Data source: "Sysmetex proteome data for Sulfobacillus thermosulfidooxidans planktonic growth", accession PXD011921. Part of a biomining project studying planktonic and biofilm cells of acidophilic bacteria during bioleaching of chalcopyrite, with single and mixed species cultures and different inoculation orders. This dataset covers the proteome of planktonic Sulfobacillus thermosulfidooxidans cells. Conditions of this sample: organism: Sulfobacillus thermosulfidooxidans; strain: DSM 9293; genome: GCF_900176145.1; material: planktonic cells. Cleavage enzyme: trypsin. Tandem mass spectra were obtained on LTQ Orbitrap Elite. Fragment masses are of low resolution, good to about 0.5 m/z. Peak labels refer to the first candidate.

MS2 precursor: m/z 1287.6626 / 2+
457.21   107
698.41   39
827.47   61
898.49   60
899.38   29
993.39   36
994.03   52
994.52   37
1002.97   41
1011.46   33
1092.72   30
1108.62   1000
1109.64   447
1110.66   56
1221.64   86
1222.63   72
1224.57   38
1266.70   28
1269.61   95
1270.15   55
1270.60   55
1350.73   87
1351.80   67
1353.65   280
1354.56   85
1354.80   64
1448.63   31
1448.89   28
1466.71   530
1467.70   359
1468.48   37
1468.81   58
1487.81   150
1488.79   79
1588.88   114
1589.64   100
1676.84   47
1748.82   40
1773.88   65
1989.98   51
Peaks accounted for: 457.21: y4; 698.41: y6; 827.47: y7; 898.49: y8; 1011.46: y9; 1108.62: y10; 1221.64: y11; 1350.73: y12; 1487.81: y13; 1588.88: y14; 1773.88: y16; 1002.97: y18²⁺; 1224.57: b12; 1353.65: b13; 1466.71: b14; 1676.84: b16; 1989.98: b19; 994.52: y9-NH3; 1448.63: b14-H2O; 899.38: y8 13C; 1109.64: y10 13C; 1222.63: y11 13C; 1351.80: y12 13C; 1354.56: b13 13C; 1467.70: b14 13C; 1488.79: y13 13C
Assignment: SAALLDETGQTHEIPIAELQPGQR
Probability: 99%
PTMs: none
Chemical formula: C110H180N32O39
Calculated monoisotopic mass: 2573.3085 Da
Precursor error: +0.8 ppm
Matched intensity: 84%
Cleavages seen: 13 of 23